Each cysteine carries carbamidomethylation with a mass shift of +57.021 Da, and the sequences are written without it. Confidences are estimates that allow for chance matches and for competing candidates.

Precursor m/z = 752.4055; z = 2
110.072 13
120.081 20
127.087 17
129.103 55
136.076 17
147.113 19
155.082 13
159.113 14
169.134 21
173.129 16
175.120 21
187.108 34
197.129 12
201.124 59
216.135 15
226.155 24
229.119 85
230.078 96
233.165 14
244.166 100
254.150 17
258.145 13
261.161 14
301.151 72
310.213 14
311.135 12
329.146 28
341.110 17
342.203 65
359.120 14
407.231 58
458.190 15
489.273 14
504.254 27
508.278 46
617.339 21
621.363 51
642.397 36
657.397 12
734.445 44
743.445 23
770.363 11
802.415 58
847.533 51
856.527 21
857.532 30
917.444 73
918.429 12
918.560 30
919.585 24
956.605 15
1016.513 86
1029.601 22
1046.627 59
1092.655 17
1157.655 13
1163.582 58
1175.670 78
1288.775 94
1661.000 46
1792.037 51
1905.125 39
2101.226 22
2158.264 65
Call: GGDVEQALLLTYPK (0.99)
Mods: none
Chemical formula: C68H110N16O22
Intensity explained: 40%
Protein: Membrane protein insertase YidC (yidC, A0A427KH06)
Position in protein: 75-88
Order not fixed by the main ion series: G1-D3
Identified fragments: 129.10 y1-H2O, 136.08 immonium Y, 147.11 y1, 226.16 y2-H2O, 230.08 b3, 244.17 y2, 301.15 a4, 311.14 b4-H2O, 329.15 b4, 407.23 y3, 458.19 b5, 508.28 y4, 621.36 y5, 734.45 y6, 770.36 b8, 847.53 y7, 918.56 y8, 1029.60 y9-NH3, 1046.63 y9, 1157.66 y10-H2O, 1175.67 y10

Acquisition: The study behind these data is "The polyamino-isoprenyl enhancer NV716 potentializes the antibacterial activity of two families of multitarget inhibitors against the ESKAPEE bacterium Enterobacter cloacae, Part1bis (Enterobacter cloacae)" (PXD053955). Sample origin: Enterobacter cloacae. The protease here was trypsin. The peptides were measured on Q Exactive Plus. Fragment m/z values are singly charged equivalents where a charge could be assigned, and as recorded otherwise.